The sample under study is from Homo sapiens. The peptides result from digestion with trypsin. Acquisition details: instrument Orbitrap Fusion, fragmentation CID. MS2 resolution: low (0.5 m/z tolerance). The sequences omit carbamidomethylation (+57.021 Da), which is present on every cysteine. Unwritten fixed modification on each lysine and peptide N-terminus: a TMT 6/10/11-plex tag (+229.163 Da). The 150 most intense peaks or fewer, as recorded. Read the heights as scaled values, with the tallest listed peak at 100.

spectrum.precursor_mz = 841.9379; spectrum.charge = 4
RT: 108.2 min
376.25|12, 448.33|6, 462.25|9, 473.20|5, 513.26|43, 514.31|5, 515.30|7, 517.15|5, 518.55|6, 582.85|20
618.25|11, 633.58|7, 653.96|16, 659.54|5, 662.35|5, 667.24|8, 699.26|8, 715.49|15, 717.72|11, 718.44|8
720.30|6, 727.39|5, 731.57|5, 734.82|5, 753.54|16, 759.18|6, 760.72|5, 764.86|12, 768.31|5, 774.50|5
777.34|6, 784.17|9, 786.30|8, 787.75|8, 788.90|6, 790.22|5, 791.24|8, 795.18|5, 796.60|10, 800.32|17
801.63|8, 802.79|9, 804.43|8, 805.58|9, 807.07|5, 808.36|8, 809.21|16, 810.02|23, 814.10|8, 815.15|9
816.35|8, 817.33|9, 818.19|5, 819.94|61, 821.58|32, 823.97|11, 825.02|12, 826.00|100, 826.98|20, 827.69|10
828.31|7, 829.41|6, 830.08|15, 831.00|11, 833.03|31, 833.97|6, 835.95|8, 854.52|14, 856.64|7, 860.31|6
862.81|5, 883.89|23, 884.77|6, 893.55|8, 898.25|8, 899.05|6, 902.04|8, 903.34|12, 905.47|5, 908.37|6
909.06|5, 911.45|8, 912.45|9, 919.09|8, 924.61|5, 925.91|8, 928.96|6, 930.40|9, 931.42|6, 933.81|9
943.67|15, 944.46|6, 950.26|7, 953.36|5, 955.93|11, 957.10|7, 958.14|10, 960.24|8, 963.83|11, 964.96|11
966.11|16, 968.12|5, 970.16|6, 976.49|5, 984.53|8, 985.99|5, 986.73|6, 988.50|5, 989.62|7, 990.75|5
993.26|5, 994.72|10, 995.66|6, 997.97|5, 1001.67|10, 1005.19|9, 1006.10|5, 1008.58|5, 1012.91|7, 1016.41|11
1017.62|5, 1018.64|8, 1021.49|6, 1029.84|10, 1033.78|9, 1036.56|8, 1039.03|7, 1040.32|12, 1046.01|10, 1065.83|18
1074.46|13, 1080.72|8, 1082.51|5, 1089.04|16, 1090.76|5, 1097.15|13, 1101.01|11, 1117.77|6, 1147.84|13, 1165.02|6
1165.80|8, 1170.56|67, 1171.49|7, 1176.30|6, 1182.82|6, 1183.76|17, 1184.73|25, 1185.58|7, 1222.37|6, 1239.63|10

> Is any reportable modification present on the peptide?
Yes. What should be reported: oxidation on M13 and oxidation on M16.

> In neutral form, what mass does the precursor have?
Evaluating 4 × (m/z − 1.00728) gives 3363.722 Da.

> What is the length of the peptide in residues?
The peptide has 24 residues.

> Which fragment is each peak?
376.25 is y1 | 462.25 is b6++ | 473.20 is b2 | 582.85 is b8++ | 653.96 is b10++ | 715.49 is b4 or y2-H2O | 753.54 is b12++ | 786.30 is b5 | 919.09 is b15++ | 930.40 is y12++ | 966.11 is y13++ | 1036.56 is b7 | 1065.83 is y15++ | 1101.01 is y16++ or b18++

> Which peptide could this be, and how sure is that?
DQLEAHIQAAQAM(ox)LAM(ox)DTDETSKK
Est. probability: 0.99
Close rivals: nothing close